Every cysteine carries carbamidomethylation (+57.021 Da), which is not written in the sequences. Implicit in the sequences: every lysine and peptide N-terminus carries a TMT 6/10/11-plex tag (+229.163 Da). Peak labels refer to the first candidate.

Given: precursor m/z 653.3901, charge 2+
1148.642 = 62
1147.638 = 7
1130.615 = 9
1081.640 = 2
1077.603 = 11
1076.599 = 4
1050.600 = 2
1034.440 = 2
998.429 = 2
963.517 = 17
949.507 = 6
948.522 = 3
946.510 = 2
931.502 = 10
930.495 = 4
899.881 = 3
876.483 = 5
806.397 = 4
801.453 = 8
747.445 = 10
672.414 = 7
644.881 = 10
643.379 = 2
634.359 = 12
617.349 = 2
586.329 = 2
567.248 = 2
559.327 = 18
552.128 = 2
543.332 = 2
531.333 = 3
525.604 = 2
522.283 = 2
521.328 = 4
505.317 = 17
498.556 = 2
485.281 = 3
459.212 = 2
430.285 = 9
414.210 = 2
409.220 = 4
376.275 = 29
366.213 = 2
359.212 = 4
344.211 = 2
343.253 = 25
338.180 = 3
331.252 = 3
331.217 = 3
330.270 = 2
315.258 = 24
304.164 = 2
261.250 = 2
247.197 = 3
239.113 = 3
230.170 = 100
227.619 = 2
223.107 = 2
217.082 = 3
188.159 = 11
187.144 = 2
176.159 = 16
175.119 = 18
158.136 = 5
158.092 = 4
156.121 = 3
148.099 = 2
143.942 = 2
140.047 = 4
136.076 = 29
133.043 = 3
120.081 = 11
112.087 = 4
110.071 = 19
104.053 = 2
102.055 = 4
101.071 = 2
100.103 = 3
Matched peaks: 376.275 [y1 +K], 505.317 [y2 +E], 634.359 [y3 +E], 747.445 [y4 +I], 876.483 [y5 +E], 963.517 [y6 +S], 343.253 [b1 +L], 430.285 [b2 +S], 559.327 [b3 +E], 672.414 [b4 +I], 801.453 [b5 +E], 930.495 [b6 +E], 315.258 [a1], 531.333 [a3], 102.055 [imm(E)], 230.170 [intact tag]
Matches:
  LSEIEEK (tentative)
  ISELEEK (tentative)
These differ only by I and L, which have the same mass.

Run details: This one is from Nematostella vectensis. Recorded for this sample: material: decellularized mesoglea (extracellular matrix). Protein cleavage by trypsin. The mass spectrometer used for acquisition was Q Exactive.